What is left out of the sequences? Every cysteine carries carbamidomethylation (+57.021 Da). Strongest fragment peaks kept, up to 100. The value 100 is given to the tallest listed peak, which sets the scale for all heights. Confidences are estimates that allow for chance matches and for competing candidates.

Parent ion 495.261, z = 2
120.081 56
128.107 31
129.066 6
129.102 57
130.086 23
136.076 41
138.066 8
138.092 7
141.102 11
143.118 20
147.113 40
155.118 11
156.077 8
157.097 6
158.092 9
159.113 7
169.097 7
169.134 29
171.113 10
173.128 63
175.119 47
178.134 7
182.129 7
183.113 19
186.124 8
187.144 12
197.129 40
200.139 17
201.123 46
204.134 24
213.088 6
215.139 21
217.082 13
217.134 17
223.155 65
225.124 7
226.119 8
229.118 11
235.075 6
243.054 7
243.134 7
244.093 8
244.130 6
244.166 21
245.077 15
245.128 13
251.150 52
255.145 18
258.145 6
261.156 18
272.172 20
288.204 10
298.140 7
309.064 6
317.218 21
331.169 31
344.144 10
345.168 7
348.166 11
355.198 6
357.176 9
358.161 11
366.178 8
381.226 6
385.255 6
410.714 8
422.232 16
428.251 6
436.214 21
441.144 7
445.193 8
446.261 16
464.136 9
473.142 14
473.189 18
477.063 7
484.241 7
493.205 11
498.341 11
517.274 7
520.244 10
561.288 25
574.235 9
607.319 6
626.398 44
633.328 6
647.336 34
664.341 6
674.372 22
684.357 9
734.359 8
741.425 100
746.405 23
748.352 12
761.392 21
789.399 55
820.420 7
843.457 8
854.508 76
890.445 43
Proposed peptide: VTDIDELGK 99%
PTMs: none; Molecular formula: C42H72N10O17; Calculated monoisotopic mass: 988.5077 Da; Bond coverage: 8 of 8; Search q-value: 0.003; Source protein: Cyclin-dependent kinase 6 (CDK6, Q00534); Residues: 266-274; Residues the ladder does not order: none
Matched peaks:
- a2, 173.128
- y1-H2O, 129.102
- y7, 789.399
- b2, 201.123
- y8, 890.445
- y1, 147.113
- y5, 561.288
- y2, 204.134
- y1-NH3, 130.086
- y6, 674.372
- y3, 317.218
- b2-H2O, 183.113
- internal DIDE, 473.189
- y4, 446.261
- internal IDE, 358.161
- internal DID, 344.144
- internal TDID, 445.193
- y2-H2O, 186.124
- b3-H2O, 298.140
- y4-H2O, 428.251

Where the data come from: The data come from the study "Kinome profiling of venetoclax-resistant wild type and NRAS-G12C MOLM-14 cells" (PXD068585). Material from Homo sapiens was analysed. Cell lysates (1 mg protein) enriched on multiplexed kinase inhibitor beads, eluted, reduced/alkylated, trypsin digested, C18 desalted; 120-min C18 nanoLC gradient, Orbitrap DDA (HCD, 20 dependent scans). Recorded for this sample: strain: MOLM-14; material: cells; genotype: NRAS G12C; extract: multiplexed kinase inhibitor bead enrichment. Protease used: trypsin. Tandem mass spectra were obtained on Q Exactive HF by means of HCD fragmentation.